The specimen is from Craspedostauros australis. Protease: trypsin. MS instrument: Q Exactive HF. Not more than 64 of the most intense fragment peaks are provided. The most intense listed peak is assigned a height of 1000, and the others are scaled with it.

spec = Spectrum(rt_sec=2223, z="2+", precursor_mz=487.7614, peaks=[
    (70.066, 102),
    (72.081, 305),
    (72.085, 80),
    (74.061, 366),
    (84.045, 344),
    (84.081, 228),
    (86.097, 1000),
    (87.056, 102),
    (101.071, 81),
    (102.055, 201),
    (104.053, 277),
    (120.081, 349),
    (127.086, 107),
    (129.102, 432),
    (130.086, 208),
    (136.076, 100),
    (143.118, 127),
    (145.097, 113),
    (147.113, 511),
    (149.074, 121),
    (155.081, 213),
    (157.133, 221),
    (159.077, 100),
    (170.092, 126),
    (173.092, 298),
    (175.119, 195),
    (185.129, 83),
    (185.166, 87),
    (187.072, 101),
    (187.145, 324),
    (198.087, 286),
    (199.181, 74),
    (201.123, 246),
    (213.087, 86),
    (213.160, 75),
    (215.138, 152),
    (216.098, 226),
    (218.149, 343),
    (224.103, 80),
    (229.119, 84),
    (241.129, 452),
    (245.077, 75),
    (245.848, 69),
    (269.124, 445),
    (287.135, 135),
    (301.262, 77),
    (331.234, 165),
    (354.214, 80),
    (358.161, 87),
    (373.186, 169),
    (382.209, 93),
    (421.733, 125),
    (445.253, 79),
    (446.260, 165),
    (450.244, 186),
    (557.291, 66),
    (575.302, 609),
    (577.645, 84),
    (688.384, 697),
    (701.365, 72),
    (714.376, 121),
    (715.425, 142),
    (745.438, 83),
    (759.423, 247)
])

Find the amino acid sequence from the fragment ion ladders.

Neutral precursor mass: 973.508 Da, from m/z 487.7614 at charge 2+.

For the y series, read from the C-terminus and start from water plus a proton (19.018):
y1 147.113: +128.095 = K
y2 218.149: +71.036 = A
y3 331.234: +113.085 = L/I
y4 446.260: +115.026 = D
y5 575.302: +129.042 = E
y6 688.384: +113.082 = L/I
y7 759.423: +71.039 = A
Last y ion to MH+: 215.09 = possibly N + T, or Q + S (order not shown)

In the b series, reading runs from the N-terminus and begins at a proton (1.007):
b ion 216.098: +215.091 = possibly N + T, or Q + S (order not shown)
b ion 287.135: +71.037 = A

So far the sequence reads <gap 215.091>ALEDLAK, with masses in place of the unread parts. L = Leu or Ile.

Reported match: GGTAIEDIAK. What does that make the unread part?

215.091 Da is GGT, whose residues add up to 215.091.
Calculated mass 973.508 Da; observed 973.508 Da.

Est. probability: 99%
Labelled peaks: 74.061: immonium T, 84.045: immonium E-H2O, 84.081: immonium K-NH3, 86.097: immonium L/I, 87.056: a(2), 102.055: immonium E, 129.102: y(1)-H2O, 130.086: y(1)-NH3, 145.097: internal TA-CO, 147.113: y(1), 155.081: internal TA-H2O, 157.133: internal AI-CO, 159.077: internal GT, 173.092: internal TA, 185.129: internal AI, 198.087: b(3)-H2O, 201.123: y(2)-NH3, 216.098: b(3), 218.149: y(2), 229.119: internal DI, 245.077: internal ED, 269.124: b(4)-H2O, 287.135: b(4), 331.234: y(3), 358.161: internal IED, 382.209: b(5)-H2O, 421.733: y(8)-H2O^2+, 446.260: y(4), 450.244: y(9)-H2O^2+, 557.291: y(5)-H2O, 575.302: y(5), 688.384: y(6), 759.423: y(7)